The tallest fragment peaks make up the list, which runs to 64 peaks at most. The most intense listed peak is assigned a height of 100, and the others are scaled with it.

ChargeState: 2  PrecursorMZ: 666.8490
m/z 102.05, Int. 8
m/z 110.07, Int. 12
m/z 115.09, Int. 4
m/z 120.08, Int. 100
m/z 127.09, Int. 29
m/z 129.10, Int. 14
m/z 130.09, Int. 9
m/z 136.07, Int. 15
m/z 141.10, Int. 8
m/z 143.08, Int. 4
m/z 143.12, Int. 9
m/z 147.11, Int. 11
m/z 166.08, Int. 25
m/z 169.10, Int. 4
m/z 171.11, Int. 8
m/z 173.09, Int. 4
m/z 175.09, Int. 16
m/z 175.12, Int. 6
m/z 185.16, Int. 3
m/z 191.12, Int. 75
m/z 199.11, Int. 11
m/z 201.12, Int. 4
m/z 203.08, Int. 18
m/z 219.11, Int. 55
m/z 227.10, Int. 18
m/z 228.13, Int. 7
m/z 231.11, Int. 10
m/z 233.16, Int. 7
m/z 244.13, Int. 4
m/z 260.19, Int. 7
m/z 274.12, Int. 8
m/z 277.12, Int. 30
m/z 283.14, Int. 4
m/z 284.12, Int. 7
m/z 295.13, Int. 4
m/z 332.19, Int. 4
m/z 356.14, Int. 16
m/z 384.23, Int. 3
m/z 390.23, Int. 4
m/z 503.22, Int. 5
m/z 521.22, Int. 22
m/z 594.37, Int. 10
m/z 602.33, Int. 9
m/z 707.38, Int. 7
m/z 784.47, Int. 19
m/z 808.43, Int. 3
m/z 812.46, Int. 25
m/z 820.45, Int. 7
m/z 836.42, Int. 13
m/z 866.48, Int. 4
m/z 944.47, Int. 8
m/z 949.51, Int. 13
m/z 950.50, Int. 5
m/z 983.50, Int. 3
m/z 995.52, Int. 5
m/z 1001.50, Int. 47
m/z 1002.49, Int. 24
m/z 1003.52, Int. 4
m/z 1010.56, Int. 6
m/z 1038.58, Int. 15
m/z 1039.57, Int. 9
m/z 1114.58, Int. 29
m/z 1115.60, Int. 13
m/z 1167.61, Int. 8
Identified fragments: y1 +F at 166.08 | y2 +E at 295.13 | y4 +PE at 521.22 | y8 at 944.47 | y9 +G at 1001.50 | y10 +L at 1114.58 | b2 +AF at 219.11 | b3 +L at 332.19 | b6 +GGR at 602.33 | b8 +PL at 812.46 | b10 +PE at 1038.58 | b11 +E at 1167.61 | y2-H2O at 277.12 | y4-H2O at 503.22 | y9-H2O at 983.50 | a2 at 191.12 | a8 at 784.47 | internal-LG-CO at 143.12 | internal-LG at 171.11 | internal-PE-CO at 199.11 | internal-PE at 227.10 | internal-LGG at 228.13 | internal-PEE at 356.14 | internal-LGGR at 384.23 | imm. E at 102.05 | imm. F at 120.08
Possible peptides:
1. AFLGGRPLPEEF, 99%
PTMs: none
Precursor error: -3.0 ppm
Backbone bonds with an ion: 7 of 11
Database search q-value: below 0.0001
Neutral mass: 1331.683 Da
Order not fixed by the main ion series: A1-F2, G5-R6, P7-L8, P9-E10

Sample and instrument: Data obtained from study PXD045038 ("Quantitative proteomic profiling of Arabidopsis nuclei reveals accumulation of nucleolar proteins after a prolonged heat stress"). This one is from Arabidopsis thaliana. Sample conditions: strain: Col-0; material: seedling nuclei; time: 15-day-old seedlings; medium: MS medium with 1% sucrose; extract: nuclear protein extract. Digestion enzyme: trypsin. MS/MS acquired on Q Exactive Plus.